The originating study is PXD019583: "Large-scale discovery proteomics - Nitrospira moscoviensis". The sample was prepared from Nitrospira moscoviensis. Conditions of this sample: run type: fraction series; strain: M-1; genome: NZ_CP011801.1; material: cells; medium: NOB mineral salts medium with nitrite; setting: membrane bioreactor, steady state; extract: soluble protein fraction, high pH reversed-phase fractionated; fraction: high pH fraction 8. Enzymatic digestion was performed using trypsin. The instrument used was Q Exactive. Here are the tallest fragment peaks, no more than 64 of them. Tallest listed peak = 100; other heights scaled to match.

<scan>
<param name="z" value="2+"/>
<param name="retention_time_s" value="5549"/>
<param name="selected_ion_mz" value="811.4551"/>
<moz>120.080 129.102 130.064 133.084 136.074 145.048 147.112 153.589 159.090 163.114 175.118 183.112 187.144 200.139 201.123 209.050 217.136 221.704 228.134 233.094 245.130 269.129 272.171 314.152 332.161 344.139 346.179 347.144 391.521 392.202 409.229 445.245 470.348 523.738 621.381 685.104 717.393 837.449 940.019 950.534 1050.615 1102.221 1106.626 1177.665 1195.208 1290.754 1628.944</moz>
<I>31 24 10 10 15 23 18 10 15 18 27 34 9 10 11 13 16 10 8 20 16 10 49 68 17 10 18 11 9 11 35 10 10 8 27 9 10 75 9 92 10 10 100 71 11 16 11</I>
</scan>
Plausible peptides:
1. VTMLAGVISELVHPR (99%)
Explained intensity: 68%
Backbone bonds with an ion: 10 of 14
Protein: Glycine--tRNA ligase beta subunit (glyS, A0A0K2GG37)
Organism: Nitrospira moscoviensis
Residues the ladder does not order: V1-T2, G6-V7, S9-E10, L11-V12
Peak identities: {"1106.626": "y10", "950.534": "y8", "837.449": "y7", "1177.665": "y11", "314.152": "b3-18", "272.171": "y2", "409.229": "y3", "183.112": "b2-18", "621.381": "y5", "175.118": "y1", "233.094": "internal TM", "346.179": "internal TML", "332.161": "b3", "245.130": "internal ML", "1290.754": "y12", "217.136": "internal ML-28", "392.202": "y3-17", "201.123": "b2", "445.245": "b4", "228.134": "internal AGV"}